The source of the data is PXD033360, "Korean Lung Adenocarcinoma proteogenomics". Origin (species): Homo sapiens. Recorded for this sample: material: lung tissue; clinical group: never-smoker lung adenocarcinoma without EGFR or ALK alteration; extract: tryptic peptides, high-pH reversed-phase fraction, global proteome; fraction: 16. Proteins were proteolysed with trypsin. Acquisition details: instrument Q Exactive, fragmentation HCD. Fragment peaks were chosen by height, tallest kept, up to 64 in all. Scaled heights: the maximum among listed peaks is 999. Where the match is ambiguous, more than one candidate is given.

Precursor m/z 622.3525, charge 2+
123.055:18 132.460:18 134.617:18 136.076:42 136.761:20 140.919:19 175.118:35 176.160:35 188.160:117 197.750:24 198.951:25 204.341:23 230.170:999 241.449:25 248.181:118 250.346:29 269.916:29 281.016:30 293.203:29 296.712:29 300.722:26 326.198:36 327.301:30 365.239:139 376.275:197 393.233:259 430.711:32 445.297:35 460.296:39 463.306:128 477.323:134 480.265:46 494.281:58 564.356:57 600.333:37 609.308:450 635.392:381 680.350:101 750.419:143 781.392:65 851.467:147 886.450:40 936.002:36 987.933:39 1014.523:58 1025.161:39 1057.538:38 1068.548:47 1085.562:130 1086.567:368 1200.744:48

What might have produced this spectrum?
[TMT6plex]-YTDATSK[TMT6plex], firm, 99%

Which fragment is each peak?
{"376.275": "y1", "463.306": "y2", "564.356": "y3", "635.392": "y4", "750.419": "y5", "851.467": "y6", "393.233": "b1", "494.281": "b2", "609.308": "b3", "680.350": "b4", "781.392": "b5", "445.297": "y2-H2O", "365.239": "a1", "136.076": "immonium Y", "230.170": "intact tag"}

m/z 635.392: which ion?
At m/z 635.392 the ion is y4, which denotes the last 4 residues (ATSK), charge 1+.